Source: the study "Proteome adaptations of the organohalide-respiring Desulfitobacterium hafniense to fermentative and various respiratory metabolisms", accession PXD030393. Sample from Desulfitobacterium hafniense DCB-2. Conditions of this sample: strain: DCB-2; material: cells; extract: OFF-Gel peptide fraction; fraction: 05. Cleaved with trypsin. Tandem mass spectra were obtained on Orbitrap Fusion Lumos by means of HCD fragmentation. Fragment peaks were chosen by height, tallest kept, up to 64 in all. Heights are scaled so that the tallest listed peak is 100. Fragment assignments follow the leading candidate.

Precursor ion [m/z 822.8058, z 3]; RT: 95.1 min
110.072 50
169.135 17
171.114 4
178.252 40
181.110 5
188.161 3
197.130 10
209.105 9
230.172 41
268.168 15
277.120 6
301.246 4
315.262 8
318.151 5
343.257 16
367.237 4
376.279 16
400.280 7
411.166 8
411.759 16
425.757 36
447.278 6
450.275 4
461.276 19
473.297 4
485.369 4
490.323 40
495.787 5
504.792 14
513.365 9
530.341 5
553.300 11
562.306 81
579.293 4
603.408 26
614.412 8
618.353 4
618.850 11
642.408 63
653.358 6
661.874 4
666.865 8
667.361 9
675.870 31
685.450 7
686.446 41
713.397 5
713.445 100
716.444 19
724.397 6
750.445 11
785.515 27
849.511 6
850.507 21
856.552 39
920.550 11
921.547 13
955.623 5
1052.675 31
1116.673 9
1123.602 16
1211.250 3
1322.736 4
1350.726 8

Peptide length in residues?
The peptide is 19 residues long.

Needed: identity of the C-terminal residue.
Lysine (K).

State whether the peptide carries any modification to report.
Yes, the peptide carries a TMT 6/10/11-plex tag on the N-terminus, oxidation on M16 and a TMT 6/10/11-plex tag on K19.

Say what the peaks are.
110.072 [imm(H)]; 169.135 [internal-PV-28]; 171.114 [internal-GL]; 181.110 [internal-AH-28]; 197.130 [internal-PV]; 209.105 [internal-AH]; 230.172 [whole tag]; 268.168 [internal-PVA]; 315.262 [a(1)]; 318.151 [internal-AVM(ox)]; 343.257 [b(1)]; 367.237 [internal-PVAV]; 376.279 [y(1)]; 400.280 [b(2)]; 411.166 [internal-HASD]; 425.757 [b(6)^2+]; 461.276 [b(7)^2+]; 473.297 [y(2)-17]; 485.369 [a(3)]; 490.323 [y(2)]; 495.787 [b(8)-18^2+]; 504.792 [b(8)^2+]; 513.365 [b(3)]; 553.300 [b(9)-18^2+]; 562.306 [b(9)^2+]; 603.408 [y(3)]; 614.412 [a(4)]; 618.850 [b(10)^2+]; 642.408 [b(4)]; 666.865 [b(11)-18^2+]; 667.361 [b(11)-17^2+]; 675.870 [b(11)^2+]; 685.450 [a(5)]; 686.446 [y(4)-64]; 713.445 [b(5)]; 724.397 [b(12)^2+]; 750.445 [y(4)]; 785.515 [y(5)-64]; 849.511 [y(5)]; 850.507 [b(6)]; 856.552 [y(6)-64]; 920.550 [y(6)]; 921.547 [b(7)]; 955.623 [y(7)-64]; 1052.675 [y(8)-64]; 1116.673 [y(8)]; 1123.602 [b(9)]; 1322.736 [a(11)]; 1350.726 [b(11)]

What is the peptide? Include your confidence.
(tmt)-LGLEAHASDLNPVAVM(ox)INK(tmt) (almost certain)